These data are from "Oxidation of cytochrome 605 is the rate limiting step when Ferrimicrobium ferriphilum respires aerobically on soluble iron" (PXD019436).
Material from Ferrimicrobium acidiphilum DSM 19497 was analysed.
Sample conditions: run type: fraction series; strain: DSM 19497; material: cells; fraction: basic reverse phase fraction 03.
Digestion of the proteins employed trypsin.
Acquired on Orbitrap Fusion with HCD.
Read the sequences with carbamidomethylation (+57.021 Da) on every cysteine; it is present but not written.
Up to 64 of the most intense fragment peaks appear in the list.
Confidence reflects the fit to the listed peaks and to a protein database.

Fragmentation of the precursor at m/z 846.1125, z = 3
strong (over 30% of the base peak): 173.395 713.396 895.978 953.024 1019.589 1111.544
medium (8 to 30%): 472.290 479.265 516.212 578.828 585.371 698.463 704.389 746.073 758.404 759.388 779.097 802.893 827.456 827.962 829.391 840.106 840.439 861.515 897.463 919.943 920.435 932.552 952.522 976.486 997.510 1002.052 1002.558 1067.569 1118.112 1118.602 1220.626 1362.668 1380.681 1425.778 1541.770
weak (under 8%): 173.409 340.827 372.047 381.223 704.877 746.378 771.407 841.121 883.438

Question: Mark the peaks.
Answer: {"472.290": "y4", "585.371": "y5", "698.463": "y6", "861.515": "y7", "932.552": "y8", "1019.589": "y9", "578.828": "y10(2+)", "1425.778": "y13", "713.396": "y13(2+)", "827.456": "y15(2+)", "895.978": "y16(2+)", "952.522": "y17(2+)", "1002.052": "y18(2+)", "1067.569": "y19(2+)", "1118.112": "y20(2+)", "746.378": "b7", "883.438": "b8", "1111.544": "b10", "1380.681": "b13", "759.388": "b14(2+)", "802.893": "b15(2+)", "919.943": "b17(2+)", "976.486": "b18(2+)", "1002.558": "y9-NH3", "704.389": "y13-H2O(2+)", "704.877": "y13-NH3(2+)", "516.212": "b5-H2O", "1362.668": "b13-H2O", "829.391": "b16-H2O(2+)", "840.106": "prec-H2O(3+)", "840.439": "prec-NH3(3+)", "479.265": "LHLD internal", "827.962": "y15(2+) 13C", "953.024": "y17(2+) 13C"}

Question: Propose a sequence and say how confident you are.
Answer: SDVTMVLHLDPATHSAYLLSLPR (secure)

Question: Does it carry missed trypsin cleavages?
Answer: Zero.

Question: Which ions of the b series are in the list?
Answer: b7, b8, b10, b13, b14, b15, b17 and b18.

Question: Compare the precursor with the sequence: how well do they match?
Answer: The error is 0.0 ppm relative to the theoretical m/z of 846.1125.

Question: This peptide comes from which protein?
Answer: Putative transcriptional regulator YvhJ (yvhJ, A0A0D8FXJ1), residues 106 to 128.